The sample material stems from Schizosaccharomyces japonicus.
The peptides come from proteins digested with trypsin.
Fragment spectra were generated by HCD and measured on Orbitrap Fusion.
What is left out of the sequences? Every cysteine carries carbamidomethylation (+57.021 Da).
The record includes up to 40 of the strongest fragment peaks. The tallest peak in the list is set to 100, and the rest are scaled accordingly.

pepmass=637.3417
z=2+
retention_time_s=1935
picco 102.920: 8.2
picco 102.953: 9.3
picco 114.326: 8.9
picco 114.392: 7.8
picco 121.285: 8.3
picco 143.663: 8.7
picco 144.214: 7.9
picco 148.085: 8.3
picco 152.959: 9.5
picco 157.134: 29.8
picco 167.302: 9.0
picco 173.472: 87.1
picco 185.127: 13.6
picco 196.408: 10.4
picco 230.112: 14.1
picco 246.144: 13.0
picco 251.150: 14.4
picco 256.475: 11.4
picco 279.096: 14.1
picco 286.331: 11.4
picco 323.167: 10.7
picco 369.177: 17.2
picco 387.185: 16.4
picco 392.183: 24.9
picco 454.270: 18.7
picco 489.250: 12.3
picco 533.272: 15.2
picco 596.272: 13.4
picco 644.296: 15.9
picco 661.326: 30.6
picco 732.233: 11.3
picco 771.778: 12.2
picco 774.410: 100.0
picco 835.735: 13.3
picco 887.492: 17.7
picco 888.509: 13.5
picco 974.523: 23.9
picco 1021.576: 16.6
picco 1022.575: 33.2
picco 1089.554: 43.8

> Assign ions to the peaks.
mz,ion
533.272,y5
661.326,y6
774.410,y7
887.492,y8
974.523,y9
1089.554,y10
185.127,b2
387.185,b4
644.296,y6-NH3
369.177,b4-H2O
157.134,a2

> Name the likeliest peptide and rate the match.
{"ALDSIIQQSGNK": "confident"}